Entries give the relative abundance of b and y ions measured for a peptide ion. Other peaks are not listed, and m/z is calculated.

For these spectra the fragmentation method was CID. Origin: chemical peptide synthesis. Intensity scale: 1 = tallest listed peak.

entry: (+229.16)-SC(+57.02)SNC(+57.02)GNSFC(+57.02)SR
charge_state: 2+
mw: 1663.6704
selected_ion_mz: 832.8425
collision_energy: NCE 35
x: [262.1510,317.2022,385.6661,414.1769,422.1816,477.2329,494.1922,551.2137,564.2649,569.2501,594.7297,656.2820,674.7450,678.3079,770.3250,827.3464,838.3385,895.3599,987.3771,1009.4029,1096.4349,1101.4200,1188.4520,1243.5033,1348.4827,1403.5339,1490.5660]
I: [0.088,0.264,0.022,0.011,0.132,0.439,0.022,0.022,0.308,0.352,0.066,0.483,0.110,0.583,0.439,0.187,0.176,0.319,0.385,0.670,1.000,0.187,0.571,0.583,0.527,0.319,0.396]
annotation: ["y2","b1","y6²⁺","y7²⁺","y3","b2","y8²⁺","y9²⁺","b3","y4","y10²⁺","y5","y11²⁺","b4","y6","y7","b5","b6","y8","b7","b8","y9","y10","b9","y11","b10","b11"]

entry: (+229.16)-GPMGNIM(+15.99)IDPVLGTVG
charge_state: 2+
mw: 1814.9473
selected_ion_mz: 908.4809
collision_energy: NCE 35
x: [642.3821,686.3493,757.4091,870.4931,946.4688,1059.5529,1174.5798,1370.7009,1483.7850]
I: [0.250,0.125,0.625,1.000,0.125,0.875,0.500,0.250,0.125]
annotation: ["y7","b5","y8","y9","b7","b8","b9","b11","b12"]

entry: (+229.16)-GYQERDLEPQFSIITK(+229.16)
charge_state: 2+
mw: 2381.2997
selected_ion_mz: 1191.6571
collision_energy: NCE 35
x: [376.2757,450.2550,477.3234,578.3136,590.4075,610.8091,703.4915,707.3562,723.3647,790.5236,796.8990,838.4827,840.4150,863.4573,896.9570,903.0040,937.5920,953.4990,967.0333,978.4843,1004.0229,1048.5649,1065.6505,1091.5682,1162.7034,1220.6108,1291.7460,1317.6637,1404.8300,1445.7222,1519.8569,1592.7906,1675.9580,1679.8226,1792.9067,1805.0006,1905.9908]
I: [0.080,0.020,0.200,0.040,0.180,0.020,0.080,0.080,0.030,0.130,0.040,0.160,0.070,0.070,0.110,0.030,0.110,0.100,0.020,0.460,0.070,0.060,0.030,0.170,1.000,0.890,0.090,0.020,0.380,0.090,0.100,0.130,0.090,0.050,0.160,0.020,0.210]
annotation: ["y1","b2","y2","b3","y3","b8²⁺","y4","b4","b10²⁺","y5","b11²⁺","y12²⁺","b12²⁺","b5","b13²⁺","y13²⁺","y6","b14²⁺","y14²⁺","b6","b15²⁺","y15²⁺","y7","b7","y8","b8","y9","b9","y10","b10","y11","b11","y12","b12","b13","y13","b14"]

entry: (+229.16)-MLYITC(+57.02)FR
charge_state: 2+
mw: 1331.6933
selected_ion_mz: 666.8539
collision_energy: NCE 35
x: [322.1874,361.2107,430.2102,474.2948,482.2180,583.2657,637.3581,696.3497,750.4421,851.4898,859.4131,972.4971,1011.5204,1158.5889]
I: [0.080,0.720,0.020,0.620,0.100,0.300,0.980,0.400,0.750,0.450,0.920,1.000,0.270,0.160]
annotation: ["y2","b1","y6²⁺","b2","y3","y4","b3","y5","b4","b5","y6","y7","b6","b7"]

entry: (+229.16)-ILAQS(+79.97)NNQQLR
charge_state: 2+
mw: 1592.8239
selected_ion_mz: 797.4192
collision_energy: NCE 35
x: [288.2030,343.2543,386.7067,416.2616,456.3383,470.2058,527.3754,534.2351,544.3202,569.7537,626.2957,655.4340,658.3631,772.4060,822.4324,936.4753,939.4044,1050.5182,1067.4630,1138.5001,1178.5768,1251.5841,1306.6354,1419.7195]
I: [0.080,0.690,0.090,0.230,0.660,0.020,0.650,0.030,0.410,0.040,0.080,0.500,0.210,1.000,0.150,0.050,0.230,0.300,0.070,0.320,0.210,0.440,0.150,0.380]
annotation: ["y2","b1","y6²⁺","y3","b2","y7²⁺","b3","y8²⁺","y4","y9²⁺","y10²⁺","b4","y5","y6","b5","b6","y7","b7","y8","y9","b8","y10","b9","b10"]

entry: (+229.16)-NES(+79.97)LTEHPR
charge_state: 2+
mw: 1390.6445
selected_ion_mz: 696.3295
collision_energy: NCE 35
x: [269.6403,272.1717,344.2131,376.7061,409.2306,460.2053,473.2557,524.7266,538.2732,560.7473,609.2737,639.3209,640.2541,752.4050,753.3381,854.3858,919.4033,983.4284,1048.4459,1120.4873,1217.5400]
I: [0.010,0.350,0.130,0.080,0.650,0.020,0.440,0.080,0.210,0.070,0.120,1.000,0.220,0.230,0.200,0.050,0.120,0.280,0.030,0.300,0.040]
annotation: ["y4²⁺","y2","b1","y6²⁺","y3","y7²⁺","b2","y8²⁺","y4","b7²⁺","b8²⁺","y5","b3","y6","b4","b5","y7","b6","y8","b7","b8"]

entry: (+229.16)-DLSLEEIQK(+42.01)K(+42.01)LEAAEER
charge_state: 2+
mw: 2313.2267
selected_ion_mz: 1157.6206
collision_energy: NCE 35
x: [345.1971,433.2041,458.2812,504.2412,545.3132,575.2784,658.3973,664.3690,699.8830,704.3210,749.4218,787.4399,805.9637,817.4050,870.4850,916.4825,928.9836,985.5257,987.5106,1029.5665,1070.5648,1157.6251,1285.6747,1327.7307,1398.7587,1497.8362,1527.8013,1610.9203,1656.8439,1739.9629,1769.9280,1811.0000,1856.9600,1882.0371,1970.0441]
I: [0.200,0.060,0.180,0.130,0.280,0.440,0.260,0.020,0.020,0.300,0.020,0.600,0.010,0.440,0.020,1.000,0.010,0.020,0.520,0.660,0.020,0.020,0.510,0.380,0.450,0.370,0.450,0.240,0.280,0.240,0.140,0.110,0.190,0.070,0.190]
annotation: ["b1","y3","b2","y4","b3","y5","b4","b9²⁺","y11²⁺","y6","b10²⁺","b5","b11²⁺","y7","b12²⁺","b6","y15²⁺","y16²⁺","y8","b7","b16²⁺","b8","y10","b9","y11","b10","y12","b11","y13","b12","y14","b13","y15","b14","y16"]

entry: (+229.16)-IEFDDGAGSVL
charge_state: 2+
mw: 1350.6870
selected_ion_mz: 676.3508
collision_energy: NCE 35
x: [619.3653,977.4777,1121.5312]
I: [0.750,0.500,1.000]
annotation: ["b3","b7","b9"]

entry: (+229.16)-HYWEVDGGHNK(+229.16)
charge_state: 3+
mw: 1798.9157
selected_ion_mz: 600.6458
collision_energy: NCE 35
x: [188.6415,314.1924,342.7032,358.6895,367.2291,371.2139,376.2757,423.2108,428.7274,472.7450,478.2616,490.3187,530.2924,542.7828,558.7692,587.2800,627.3776,635.8225,655.8094,684.3990,712.8309,716.3718,717.3542,741.4205,845.4144,856.4474,944.4828,955.5159,1059.5098,1116.5311,1173.5526,1270.6378]
I: [0.020,0.420,0.090,0.100,0.150,0.760,0.640,0.260,0.190,0.090,0.260,1.000,0.270,0.120,0.100,0.130,0.140,0.060,0.280,0.060,0.400,0.150,0.210,0.140,0.280,0.140,0.140,0.040,0.550,0.080,0.200,0.010]
annotation: ["y1²⁺","y3²⁺","y4²⁺","b3²⁺","b1","y5²⁺","y1","b4²⁺","y6²⁺","b5²⁺","y7²⁺","y2","b2","y8²⁺","b7²⁺","b8²⁺","y3","y9²⁺","b9²⁺","y4","b10²⁺","b3","y10²⁺","y5","b4","y6","b5","y7","b6","b7","b8","y9"]

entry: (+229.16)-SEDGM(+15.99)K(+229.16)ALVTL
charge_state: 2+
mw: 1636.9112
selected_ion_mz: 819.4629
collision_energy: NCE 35
x: [561.2718,561.7969,597.3155,653.8575,703.3917,753.9155,1077.6539]
I: [0.750,0.167,0.167,0.500,1.000,0.500,0.417]
annotation: ["b3","b6²⁺","b7²⁺","b8²⁺","b9²⁺","b10²⁺","y8"]